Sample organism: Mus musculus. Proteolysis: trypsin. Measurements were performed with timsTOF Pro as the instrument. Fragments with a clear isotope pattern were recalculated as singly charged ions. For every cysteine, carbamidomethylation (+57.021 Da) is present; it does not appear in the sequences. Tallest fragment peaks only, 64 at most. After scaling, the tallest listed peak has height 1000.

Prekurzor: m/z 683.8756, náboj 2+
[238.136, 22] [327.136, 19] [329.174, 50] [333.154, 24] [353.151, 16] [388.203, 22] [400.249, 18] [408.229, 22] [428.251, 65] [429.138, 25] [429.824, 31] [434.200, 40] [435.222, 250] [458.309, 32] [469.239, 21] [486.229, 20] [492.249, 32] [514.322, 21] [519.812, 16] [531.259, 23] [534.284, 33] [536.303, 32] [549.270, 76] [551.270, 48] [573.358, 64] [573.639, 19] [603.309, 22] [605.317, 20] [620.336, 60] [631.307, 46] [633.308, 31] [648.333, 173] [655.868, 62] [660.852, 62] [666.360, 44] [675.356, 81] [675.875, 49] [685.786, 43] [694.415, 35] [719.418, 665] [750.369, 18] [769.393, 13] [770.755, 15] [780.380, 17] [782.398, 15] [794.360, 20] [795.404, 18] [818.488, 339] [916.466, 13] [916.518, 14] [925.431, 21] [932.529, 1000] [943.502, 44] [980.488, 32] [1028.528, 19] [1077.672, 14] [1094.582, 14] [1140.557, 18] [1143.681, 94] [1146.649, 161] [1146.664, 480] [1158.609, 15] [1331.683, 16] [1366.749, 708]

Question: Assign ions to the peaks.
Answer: {"y8": 932.529, "prec": 1366.749, "y6": 719.418, "y9": 1146.664, "y7": 818.488, "b3": 435.222, "b5": 648.333, "prec-17(2+)": 675.356, "b4": 549.270, "internal-K(+86.04)NV": 428.251, "a5": 620.336, "b5-17": 631.307, "internal-YK(+86.04)N": 492.249, "y4": 458.309, "b8": 980.488, "internal-FNA": 333.154, "b4-18": 531.259, "b6": 795.404}

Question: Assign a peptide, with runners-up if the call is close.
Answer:
  GYK(+86.04)NVFNALVR (0.90)

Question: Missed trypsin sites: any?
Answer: Missed cleavages: none.

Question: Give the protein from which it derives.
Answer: Mitochondrial 2-oxoglutarate/malate carrier protein (Slc25a11, Q9CR62), residues 160 to 170.

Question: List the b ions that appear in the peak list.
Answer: b3, b4, b5, b6 and b8.

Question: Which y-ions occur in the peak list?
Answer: y4, y6, y7, y8 and y9.